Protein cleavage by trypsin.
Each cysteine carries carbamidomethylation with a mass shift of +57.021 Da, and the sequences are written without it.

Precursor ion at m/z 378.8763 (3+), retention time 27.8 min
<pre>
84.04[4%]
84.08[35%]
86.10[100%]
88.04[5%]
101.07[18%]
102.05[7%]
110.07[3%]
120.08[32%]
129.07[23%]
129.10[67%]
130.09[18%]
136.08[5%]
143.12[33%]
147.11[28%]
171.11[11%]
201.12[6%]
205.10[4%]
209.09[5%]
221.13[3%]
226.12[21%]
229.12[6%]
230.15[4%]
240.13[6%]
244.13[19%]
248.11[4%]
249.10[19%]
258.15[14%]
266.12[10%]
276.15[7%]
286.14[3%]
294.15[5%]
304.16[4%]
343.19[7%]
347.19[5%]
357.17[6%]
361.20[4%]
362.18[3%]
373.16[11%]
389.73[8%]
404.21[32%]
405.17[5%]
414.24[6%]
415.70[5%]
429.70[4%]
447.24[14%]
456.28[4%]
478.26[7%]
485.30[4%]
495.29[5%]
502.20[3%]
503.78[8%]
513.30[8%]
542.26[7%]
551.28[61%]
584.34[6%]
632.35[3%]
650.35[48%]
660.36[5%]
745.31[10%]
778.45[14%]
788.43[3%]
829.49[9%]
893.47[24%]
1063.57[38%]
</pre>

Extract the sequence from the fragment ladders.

Neutral precursor mass: 1133.607 Da, from m/z 378.8763 at charge 3+.

y-ion series, C-terminus onward, starting at 19.018 (water plus a proton):
y1 147.11: +128.09 = K
y2 276.15: +129.04 = E
y3 347.19: +71.04 = A
y4 404.21: +57.02 = G
y5 551.28: +147.07 = F
y6 650.35: +99.07 = V
y8 893.47: +243.12 = a gap that may be D + K, or G + W, or R + S (this step gives no order)
y10 1063.57: +170.10 = a gap that may be A + V, or G + L/I (this step gives no order)
Remainder from the last y ion to MH+: 71.04 = A

The b ions, taken from the N-terminus, build up from a proton (1.007):
b(n) 129.07: +128.06 = a gap that may be Q, or A + G (this step gives no order)
b(n) 357.17: +228.10 = a gap that may be D + L/I, or E + V, or M + P, or N + N (this step gives no order)
b(n) 584.34: +227.17 = a gap that may be K + V (this step gives no order)
b(n) 788.43: +204.09 = a gap that may be F + G (this step gives no order)
From the final b ion to the full peptide (MH+, water subtracted): 328.17 = unidentified residues

The complement of y 1063.57 lies 57.02 from b 129.07: G
The complement of y 893.47 lies 113.08 from b 129.07: L/I
The complement of y 893.47 lies 115.02 from b 357.17: D
The complement of y 650.35 lies 128.10 from b 357.17: K

The matched peptide is AGLDKVFGAEK, calculated mass 1133.608 Da. Caveat: nothing in these steps tells L from I.

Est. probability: 0.99
Explained peaks: 147.11 (y1), 276.15 (y2), 347.19 (y3), 404.21 (y4), 551.28 (y5), 650.35 (y6), 389.73 (y7++), 893.47 (y8), 447.24 (y8++), 503.78 (y9++), 1063.57 (y10), 129.07 (b2), 357.17 (b4), 584.34 (b6), 788.43 (b8), 129.10 (y1-H2O), 130.09 (y1-NH3), 258.15 (y2-H2O), 632.35 (y6-H2O), 101.07 (a2), 143.12 (int(GL-CO)), 171.11 (int(GL)), 201.12 (int(LD-CO)), 205.10 (int(FG)), 229.12 (int(LD)), 244.13 (int(DK)), 286.14 (int(GLD)), 304.16 (int(VFG)), 343.19 (int(DKV)), 405.17 (int(FGAE)), 456.28 (int(LDKV)), 84.04 (imm. E-H2O), 84.08 (imm. K-NH3), 86.10 (imm. L/I), 88.04 (imm. D), 102.05 (imm. E), 120.08 (imm. F)